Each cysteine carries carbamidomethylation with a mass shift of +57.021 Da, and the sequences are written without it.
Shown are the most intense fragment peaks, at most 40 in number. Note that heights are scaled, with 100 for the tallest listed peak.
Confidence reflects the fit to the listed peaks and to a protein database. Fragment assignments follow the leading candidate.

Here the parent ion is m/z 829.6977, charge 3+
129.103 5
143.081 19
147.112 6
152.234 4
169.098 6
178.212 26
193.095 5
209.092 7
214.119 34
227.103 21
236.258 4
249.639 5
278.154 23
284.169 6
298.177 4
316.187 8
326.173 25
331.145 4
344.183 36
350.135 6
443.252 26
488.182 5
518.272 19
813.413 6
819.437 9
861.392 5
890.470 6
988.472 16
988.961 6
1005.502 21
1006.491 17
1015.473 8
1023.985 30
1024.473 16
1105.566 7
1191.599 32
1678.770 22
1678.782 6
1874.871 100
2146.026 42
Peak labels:
mz,ion
129.10,y1-H2O
143.08,b2
147.11,y1
214.12,b3
284.17,y2
331.15,int AAMG
350.14,int GYE
488.18,int PTCE
518.27,y4
819.44,y7
890.47,y8
988.47,y9-NH3
1005.50,y9
1191.60,y11
1678.77,y15
Candidate: AAAMGYEDPTCESVDATTVSFHK
Probability: 90%
Modifications: only the fixed ones; Calculated mass: 2486.0730 Da; Intensity explained: 32%; Bonds covered: 10 of 22; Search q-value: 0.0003; Protein match: Proline dehydrogenase (LOC113503213, A0A7E5WJN1)

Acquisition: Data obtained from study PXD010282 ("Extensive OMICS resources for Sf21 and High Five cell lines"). The study covers Spodoptera frugiperda and Trichoplusia ni. The protease here was trypsin. Charge deconvolution was applied to those fragments whose charge was readable.